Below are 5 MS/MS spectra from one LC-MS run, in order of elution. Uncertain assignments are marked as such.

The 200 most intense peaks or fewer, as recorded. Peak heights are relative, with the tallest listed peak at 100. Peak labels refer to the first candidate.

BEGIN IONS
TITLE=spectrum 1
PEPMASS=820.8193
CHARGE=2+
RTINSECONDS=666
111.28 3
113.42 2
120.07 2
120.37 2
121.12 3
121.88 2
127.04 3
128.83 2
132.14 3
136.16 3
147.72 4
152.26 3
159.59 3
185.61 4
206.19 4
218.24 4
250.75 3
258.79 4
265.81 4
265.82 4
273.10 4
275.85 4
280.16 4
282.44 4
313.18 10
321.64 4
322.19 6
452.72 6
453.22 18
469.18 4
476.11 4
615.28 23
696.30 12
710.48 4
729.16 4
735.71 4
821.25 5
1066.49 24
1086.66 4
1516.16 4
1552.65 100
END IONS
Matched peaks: -
Possible sequences: no reliable match

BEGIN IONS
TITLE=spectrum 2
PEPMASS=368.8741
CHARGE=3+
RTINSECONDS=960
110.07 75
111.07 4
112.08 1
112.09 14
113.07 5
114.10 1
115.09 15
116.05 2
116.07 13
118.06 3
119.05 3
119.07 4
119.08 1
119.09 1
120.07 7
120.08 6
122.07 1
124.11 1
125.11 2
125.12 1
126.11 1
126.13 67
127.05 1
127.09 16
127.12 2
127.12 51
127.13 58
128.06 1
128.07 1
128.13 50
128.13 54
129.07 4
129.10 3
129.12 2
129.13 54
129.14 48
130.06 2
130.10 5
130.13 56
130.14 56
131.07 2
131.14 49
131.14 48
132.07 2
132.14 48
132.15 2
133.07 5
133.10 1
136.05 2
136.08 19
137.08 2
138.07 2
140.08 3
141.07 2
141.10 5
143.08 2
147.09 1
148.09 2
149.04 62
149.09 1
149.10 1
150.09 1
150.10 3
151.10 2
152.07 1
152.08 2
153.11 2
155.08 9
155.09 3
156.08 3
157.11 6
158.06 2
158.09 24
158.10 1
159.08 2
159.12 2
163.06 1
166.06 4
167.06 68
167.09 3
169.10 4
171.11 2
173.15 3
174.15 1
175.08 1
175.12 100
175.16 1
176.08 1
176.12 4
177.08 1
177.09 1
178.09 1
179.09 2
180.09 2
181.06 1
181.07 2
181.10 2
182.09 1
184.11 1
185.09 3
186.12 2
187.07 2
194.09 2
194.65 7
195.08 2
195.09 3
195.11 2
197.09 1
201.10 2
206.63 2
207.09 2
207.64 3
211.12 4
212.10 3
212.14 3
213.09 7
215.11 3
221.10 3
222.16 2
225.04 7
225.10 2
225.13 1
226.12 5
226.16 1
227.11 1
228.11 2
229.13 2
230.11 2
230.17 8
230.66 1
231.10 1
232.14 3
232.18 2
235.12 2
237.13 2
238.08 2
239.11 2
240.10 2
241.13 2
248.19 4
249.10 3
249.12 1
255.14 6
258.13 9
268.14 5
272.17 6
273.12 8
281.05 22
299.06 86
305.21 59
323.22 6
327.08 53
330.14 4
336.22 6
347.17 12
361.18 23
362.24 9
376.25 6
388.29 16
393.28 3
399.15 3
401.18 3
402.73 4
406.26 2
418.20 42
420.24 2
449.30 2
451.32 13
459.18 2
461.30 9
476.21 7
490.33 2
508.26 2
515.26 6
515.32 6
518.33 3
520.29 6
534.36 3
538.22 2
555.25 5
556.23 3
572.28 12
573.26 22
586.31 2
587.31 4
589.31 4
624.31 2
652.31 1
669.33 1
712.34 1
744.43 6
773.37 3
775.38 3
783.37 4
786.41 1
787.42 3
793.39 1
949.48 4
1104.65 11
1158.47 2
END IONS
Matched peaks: y1 +R at 175.12, y3 +AD at 361.18, y3 2+ at 181.10, y4 +D at 476.21, y5 +P at 573.26, b1 +(+304.21)-A at 376.25, b4 +RPD at 744.43, y1-H2O at 157.11, y1-NH3 at 158.09, y2-NH3 at 273.12, y4-NH3 at 459.18, y5-H2O at 555.25, y5-NH3 at 556.23, y6-NH3 at 712.34, b2-NH3 at 515.32, imm(R-NH3) at 112.09, intact tag at 305.21, tag reporter at 126.13, tag reporter at 127.12, tag reporter at 127.13, tag reporter at 128.13, tag reporter at 128.13, tag reporter at 129.13, tag reporter at 129.14, tag reporter at 130.13, tag reporter at 130.14, tag reporter at 131.14, tag reporter at 131.14, tag reporter at 132.14, tag reporter at 132.15, y1 iso1 at 176.12
Possible sequences:
#1 (+304.21)-ARPDADR, 90%

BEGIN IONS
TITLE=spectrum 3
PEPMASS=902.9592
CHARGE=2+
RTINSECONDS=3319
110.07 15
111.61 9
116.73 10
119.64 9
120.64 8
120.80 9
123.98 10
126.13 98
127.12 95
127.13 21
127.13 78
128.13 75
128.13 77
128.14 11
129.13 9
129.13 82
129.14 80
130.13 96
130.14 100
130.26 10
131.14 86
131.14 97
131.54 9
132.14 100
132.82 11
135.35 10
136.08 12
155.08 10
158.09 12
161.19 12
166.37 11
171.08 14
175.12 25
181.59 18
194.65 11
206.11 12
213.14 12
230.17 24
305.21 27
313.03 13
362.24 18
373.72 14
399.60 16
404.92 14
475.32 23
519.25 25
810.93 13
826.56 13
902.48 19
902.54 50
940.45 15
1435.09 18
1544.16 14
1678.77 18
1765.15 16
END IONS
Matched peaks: -
Possible sequences: unassigned

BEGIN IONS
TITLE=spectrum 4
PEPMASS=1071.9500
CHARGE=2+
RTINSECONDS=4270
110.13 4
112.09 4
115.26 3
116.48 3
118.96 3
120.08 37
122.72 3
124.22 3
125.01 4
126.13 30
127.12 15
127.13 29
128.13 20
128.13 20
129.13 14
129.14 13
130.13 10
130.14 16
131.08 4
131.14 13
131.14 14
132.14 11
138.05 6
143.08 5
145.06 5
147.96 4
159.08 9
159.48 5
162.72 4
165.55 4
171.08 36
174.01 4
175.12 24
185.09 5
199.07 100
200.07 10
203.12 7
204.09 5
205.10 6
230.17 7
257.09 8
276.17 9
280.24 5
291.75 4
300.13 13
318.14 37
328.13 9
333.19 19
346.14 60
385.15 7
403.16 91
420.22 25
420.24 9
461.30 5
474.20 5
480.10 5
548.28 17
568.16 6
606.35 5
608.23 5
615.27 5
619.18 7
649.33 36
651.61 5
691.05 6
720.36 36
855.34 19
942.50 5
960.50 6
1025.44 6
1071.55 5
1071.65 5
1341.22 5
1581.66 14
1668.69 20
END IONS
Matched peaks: -
Possible sequences: unidentified

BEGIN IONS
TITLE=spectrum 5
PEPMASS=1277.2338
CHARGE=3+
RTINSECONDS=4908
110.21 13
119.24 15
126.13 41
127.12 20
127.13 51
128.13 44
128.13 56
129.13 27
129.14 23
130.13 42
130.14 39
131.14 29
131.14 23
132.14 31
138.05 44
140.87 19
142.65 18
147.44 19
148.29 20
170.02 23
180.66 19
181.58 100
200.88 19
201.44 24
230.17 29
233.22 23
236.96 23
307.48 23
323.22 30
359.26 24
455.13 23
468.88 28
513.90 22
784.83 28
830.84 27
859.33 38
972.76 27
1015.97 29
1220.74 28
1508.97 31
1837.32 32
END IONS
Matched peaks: -
Possible sequences: no peptide assigned

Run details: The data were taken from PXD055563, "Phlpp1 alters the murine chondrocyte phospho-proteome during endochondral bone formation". This sample is of Mus musculus origin. The sample: material: chondrocytes; extract: total protein (unenriched); fraction: 03. Proteolysis: trypsin. Spectra from Orbitrap Fusion Lumos.